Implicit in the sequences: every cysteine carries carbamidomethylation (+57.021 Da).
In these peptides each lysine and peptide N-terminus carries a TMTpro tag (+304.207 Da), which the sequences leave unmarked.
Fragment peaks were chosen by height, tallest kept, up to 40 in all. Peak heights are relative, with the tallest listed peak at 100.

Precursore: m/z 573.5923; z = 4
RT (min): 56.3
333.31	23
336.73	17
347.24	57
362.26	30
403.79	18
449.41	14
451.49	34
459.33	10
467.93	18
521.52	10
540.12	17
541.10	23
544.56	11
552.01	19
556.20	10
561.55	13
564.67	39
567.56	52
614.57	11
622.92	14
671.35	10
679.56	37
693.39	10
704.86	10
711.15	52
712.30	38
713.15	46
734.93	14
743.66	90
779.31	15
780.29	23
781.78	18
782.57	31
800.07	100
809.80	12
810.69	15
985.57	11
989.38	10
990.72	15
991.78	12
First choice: GPPHLQIRPPSQDLK
Probability: 99%
Precursor error: -0.3 ppm
Intensity explained: 45%
Organism: Homo sapiens
Residues whose order the peaks leave open: P3-H4, R8-Q12
Labelled peaks: y11^2+ at 800.07, y10^2+ at 743.66, b4^2+ at 347.24, y2 at 564.67, y3 at 679.56, y1 at 451.49, b1 at 362.26, b5^2+ at 403.79, b6^2+ at 467.93, y8^2+ at 622.92, b4 at 693.39, b2 at 459.33

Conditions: Sample species: Homo sapiens. Sample conditions: material: cultured cells; health: pancreatic ductal adenocarcinoma (KRAS mutant); extract: total peptides (global proteome); multiplexed conditions: SCH772984 1 uM vs vehicle (DMSO), 1 h and 24 h; fraction: 15. For digestion, trypsin was used. Fragmentation was carried out by CID, with Orbitrap Fusion Lumos as the instrument. Low-resolution MS/MS; allow 0.5 m/z on fragment masses.